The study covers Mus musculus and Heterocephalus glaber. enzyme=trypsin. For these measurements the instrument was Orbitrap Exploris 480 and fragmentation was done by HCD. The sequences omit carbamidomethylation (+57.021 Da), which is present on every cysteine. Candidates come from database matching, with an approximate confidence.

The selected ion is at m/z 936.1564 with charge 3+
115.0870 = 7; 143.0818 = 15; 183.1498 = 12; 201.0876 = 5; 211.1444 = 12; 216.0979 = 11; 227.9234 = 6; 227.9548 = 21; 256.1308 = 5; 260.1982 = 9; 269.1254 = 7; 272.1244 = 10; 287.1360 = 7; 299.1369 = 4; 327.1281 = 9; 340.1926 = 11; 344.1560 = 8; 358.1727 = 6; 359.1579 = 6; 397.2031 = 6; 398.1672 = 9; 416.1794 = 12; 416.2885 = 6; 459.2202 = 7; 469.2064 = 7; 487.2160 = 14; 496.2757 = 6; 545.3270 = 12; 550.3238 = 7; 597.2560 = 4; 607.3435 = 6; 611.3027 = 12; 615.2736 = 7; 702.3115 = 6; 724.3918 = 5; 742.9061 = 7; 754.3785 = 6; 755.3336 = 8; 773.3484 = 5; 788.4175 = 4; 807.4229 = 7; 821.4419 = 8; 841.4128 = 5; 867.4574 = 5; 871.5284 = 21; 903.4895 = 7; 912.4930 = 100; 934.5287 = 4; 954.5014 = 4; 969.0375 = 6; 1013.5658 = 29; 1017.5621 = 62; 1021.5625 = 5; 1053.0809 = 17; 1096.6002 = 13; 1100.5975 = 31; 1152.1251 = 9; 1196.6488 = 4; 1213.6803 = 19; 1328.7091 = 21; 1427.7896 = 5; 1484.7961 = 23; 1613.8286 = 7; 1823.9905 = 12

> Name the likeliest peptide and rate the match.
AAESGAQSAPLPLEGVDISPKQDEGVLK
Chance of being right: 99%

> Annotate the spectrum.
260.1982 (y2) | 416.2885 (y4) | 545.3270 (y5) | 788.4175 (y7) | 1013.5658 (y9) | 1100.5975 (y10) | 1213.6803 (y11) | 607.3435 (y11^2) | 1328.7091 (y12) | 1427.7896 (y13) | 1484.7961 (y14) | 742.9061 (y14^2) | 1613.8286 (y15) | 807.4229 (y15^2) | 1823.9905 (y17) | 912.4930 (y17^2) | 969.0375 (y18^2) | 1017.5621 (y19^2) | 1053.0809 (y20^2) | 1096.6002 (y21^2) | 143.0818 (b2) | 272.1244 (b3) | 359.1579 (b4) | 416.1794 (b5) | 487.2160 (b6) | 615.2736 (b7) | 702.3115 (b8) | 773.3484 (b9) | 1196.6488 (y11-NH3) | 903.4895 (y17-H2O^2) | 1152.1251 (y22-NH3^2) | 398.1672 (b5-H2O) | 469.2064 (b6-H2O) | 755.3336 (b9-H2O) | 115.0870 (a2) | 459.2202 (a6) | 183.1498 (internal PL-CO) | 201.0876 (internal AE) | 211.1444 (internal PL) | 216.0979 (internal QS) | 256.1308 (internal SAP) | 269.1254 (internal AQS-H2O) | 287.1360 (internal AQS) | 344.1560 (internal SGAQ) | 358.1727 (internal AQSA) | 496.2757 (internal PLEGV) | 550.3238 (internal PLPLE) | 611.3027 (internal PLEGVD)

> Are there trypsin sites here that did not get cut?
1, C-terminal to K21.

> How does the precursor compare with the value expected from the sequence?
With a calculated m/z of 936.1538, the error comes to +2.8 ppm.